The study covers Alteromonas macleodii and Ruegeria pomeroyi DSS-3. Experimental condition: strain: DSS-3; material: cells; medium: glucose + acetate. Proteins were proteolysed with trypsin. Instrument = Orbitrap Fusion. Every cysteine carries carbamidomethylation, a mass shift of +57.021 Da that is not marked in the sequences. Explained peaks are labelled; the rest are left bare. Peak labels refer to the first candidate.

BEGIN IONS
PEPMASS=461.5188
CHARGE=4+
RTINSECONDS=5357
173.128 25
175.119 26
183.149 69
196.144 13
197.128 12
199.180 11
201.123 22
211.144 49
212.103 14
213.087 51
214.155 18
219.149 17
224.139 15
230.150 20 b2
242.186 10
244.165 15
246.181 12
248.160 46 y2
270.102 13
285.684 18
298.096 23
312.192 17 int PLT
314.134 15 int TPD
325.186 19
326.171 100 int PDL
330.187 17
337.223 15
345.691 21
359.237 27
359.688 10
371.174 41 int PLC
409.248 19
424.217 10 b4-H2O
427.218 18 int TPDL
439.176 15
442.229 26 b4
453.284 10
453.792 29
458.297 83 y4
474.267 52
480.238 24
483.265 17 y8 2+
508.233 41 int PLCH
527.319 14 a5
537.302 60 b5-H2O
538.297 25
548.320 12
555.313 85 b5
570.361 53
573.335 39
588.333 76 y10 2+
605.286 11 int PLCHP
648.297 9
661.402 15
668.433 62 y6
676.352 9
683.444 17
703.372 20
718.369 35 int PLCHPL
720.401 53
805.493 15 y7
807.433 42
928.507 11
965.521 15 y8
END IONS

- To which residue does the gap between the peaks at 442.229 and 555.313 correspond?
  The gap comes to 113.084. The residue that fits is leucine or isoleucine (L/I), residue mass 113.084.

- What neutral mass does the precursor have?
  M = (m/z − 1.00728) × 4 = 1842.046 Da.

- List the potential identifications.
    KTPDLIPLCHPLPLTK, probability 99%

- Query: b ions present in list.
  b2, b4 and b5.

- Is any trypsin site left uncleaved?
  missed=1; after K1.